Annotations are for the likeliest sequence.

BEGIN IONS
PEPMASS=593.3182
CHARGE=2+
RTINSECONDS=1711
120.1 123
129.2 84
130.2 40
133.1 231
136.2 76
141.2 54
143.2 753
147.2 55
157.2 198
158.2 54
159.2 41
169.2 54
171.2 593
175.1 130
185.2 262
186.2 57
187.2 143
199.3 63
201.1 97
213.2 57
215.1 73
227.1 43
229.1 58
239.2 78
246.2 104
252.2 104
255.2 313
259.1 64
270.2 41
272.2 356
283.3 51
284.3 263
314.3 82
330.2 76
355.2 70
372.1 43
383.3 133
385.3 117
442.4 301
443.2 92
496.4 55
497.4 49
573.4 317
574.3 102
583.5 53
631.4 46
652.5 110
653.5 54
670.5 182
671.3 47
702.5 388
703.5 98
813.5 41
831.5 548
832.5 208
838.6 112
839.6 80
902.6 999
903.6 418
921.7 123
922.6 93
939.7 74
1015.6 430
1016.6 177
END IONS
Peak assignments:
| m/z | ion |
|---|---|
| 175.1 | y1 +R |
| 272.2 | y2 +P |
| 385.3 | y3 +L |
| 442.4 | y4 +G |
| 573.4 | y5 +M |
| 702.5 | y6 +E |
| 831.5 | y7 +E |
| 902.6 | y8 +A |
| 1015.6 | y9 +I |
| 171.2 | b2 +AV |
| 284.3 | b3 +I |
| 355.2 | b4 +A |
| 157.2 | y1-H2O |
| 813.5 | y7-H2O |
| 143.2 | a2 |
| 443.2 | y4 isotope |
| 574.3 | y5 isotope |
| 703.5 | y6 isotope |
| 832.5 | y7 isotope |
| 903.6 | y8 isotope |
| 1016.6 | y9 isotope |
Sequence: AVIAEEMGLPR
Probability correct: 0.99
Modifications: none; Chemical formula: C51H88N14O16S; Bonds covered: 9 of 10; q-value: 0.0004; Protein's organism: Apis mellifera; Observed mass: 1184.622 Da; Order not shown by the fragments: A1-V2

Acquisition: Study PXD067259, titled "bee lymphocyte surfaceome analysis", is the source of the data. The analysed material came from Apis mellifera. Peptides were produced with trypsin as the protease. Which instrument and fragmentation? Orbitrap Exploris 240 and HCD. Fragment masses are of low resolution, good to about 0.5 m/z.